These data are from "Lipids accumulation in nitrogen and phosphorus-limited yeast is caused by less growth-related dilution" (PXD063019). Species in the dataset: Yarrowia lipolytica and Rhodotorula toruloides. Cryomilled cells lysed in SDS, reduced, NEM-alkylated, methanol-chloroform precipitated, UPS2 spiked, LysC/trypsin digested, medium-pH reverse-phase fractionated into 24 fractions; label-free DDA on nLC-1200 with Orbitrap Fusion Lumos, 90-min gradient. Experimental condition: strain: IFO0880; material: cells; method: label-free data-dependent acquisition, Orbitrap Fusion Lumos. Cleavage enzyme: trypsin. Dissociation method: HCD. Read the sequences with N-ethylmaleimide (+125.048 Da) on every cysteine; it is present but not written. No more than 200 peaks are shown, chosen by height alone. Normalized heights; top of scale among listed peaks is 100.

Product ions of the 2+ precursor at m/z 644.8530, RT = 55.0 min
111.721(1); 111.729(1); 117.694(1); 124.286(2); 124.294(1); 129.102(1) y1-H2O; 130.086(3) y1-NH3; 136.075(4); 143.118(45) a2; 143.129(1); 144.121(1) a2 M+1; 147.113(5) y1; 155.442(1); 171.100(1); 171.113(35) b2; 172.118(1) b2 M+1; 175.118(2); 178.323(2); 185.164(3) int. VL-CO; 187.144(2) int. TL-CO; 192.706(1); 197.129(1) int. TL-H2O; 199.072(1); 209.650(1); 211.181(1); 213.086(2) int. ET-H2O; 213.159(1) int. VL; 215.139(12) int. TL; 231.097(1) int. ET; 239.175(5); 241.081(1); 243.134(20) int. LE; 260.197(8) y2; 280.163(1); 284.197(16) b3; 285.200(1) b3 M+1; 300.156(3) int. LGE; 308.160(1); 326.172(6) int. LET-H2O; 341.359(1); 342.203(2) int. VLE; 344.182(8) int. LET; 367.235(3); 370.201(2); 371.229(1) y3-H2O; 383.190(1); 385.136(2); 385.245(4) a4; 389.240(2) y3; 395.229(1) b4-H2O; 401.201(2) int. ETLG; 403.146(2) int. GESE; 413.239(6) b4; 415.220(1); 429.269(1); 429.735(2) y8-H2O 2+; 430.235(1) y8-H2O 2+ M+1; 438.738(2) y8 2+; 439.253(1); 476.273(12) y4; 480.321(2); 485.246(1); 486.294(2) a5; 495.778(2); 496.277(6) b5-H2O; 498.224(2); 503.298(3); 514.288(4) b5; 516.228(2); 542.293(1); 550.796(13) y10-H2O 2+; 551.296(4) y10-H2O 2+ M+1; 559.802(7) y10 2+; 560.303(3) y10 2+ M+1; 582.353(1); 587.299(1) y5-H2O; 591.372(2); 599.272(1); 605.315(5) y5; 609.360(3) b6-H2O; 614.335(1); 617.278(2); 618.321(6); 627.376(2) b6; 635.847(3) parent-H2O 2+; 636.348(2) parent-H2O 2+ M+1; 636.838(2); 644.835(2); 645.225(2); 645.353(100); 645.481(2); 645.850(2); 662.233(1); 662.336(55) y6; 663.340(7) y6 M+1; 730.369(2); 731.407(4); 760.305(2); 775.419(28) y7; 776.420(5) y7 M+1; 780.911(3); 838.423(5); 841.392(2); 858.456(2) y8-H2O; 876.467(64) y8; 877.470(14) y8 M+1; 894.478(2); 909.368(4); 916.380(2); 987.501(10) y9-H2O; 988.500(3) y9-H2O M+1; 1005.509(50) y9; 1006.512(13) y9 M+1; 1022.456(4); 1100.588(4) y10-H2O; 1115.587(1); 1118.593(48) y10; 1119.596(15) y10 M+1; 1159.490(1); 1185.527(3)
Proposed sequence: AVLETLGESEIK
Confidence: very strong
Theoretical neutral mass: 1287.6922 Da
Bonds covered: 10 of 11